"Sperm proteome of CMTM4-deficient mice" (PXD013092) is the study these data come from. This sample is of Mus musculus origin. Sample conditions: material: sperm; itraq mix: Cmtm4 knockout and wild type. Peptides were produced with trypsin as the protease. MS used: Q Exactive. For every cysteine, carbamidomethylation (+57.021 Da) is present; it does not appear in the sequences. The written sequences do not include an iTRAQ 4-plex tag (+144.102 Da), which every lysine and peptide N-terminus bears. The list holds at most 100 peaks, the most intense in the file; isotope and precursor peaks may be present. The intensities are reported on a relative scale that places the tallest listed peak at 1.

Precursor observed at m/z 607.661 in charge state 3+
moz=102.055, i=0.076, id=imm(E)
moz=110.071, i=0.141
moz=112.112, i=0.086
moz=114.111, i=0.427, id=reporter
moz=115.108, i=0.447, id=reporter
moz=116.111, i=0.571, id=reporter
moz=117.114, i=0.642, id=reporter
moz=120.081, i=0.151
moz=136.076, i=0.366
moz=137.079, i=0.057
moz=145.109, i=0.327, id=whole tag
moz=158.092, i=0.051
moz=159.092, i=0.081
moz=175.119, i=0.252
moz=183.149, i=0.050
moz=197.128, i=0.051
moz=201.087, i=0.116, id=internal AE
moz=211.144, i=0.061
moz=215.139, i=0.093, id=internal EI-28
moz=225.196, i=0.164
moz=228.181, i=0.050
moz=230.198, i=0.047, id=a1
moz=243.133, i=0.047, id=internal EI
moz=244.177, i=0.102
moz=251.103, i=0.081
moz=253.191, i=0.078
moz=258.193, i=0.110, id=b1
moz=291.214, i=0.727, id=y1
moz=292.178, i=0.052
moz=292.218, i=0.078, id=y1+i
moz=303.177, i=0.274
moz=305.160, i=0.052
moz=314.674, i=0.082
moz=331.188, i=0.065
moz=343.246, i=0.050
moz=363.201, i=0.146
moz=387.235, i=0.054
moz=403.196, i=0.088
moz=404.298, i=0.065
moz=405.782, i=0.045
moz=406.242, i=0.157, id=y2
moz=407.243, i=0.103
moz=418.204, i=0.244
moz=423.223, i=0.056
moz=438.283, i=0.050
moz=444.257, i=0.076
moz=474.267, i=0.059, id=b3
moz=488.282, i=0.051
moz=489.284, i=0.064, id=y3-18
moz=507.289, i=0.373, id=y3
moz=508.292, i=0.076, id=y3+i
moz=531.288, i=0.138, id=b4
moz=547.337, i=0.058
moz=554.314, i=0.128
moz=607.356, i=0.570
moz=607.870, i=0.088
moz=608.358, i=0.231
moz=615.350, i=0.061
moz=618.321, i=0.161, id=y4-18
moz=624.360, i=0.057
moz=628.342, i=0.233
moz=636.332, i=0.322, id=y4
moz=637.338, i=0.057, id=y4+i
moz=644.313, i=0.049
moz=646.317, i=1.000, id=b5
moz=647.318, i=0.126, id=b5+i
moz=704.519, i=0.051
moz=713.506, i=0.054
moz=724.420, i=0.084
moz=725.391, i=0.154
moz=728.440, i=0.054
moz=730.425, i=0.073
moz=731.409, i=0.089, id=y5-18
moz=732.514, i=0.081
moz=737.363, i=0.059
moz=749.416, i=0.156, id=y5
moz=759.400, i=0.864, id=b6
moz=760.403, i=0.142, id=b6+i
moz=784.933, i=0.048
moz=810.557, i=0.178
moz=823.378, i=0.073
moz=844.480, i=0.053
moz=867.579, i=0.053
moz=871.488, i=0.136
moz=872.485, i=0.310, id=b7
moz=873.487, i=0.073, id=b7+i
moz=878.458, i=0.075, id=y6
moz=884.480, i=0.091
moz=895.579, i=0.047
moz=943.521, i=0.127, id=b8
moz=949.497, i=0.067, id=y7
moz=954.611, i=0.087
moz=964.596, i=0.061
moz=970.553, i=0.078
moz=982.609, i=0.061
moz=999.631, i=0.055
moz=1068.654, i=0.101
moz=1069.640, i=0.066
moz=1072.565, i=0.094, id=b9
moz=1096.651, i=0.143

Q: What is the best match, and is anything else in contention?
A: LSEGDLLAEIETDK - 99%

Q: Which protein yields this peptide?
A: Dihydrolipoyllysine-residue acetyltransferase component of pyruvate dehydrogenase complex, mitochondrial (Dlat, Q8BMF4), residues 245 to 258.

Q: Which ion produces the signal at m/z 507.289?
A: m/z 507.289 is labelled y3, which refers to the last 3 residues (TDK), charge 1+.

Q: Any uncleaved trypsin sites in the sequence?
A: No, none.

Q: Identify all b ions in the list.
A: b1, b3, b4, b5, b6, b7, b8 and b9.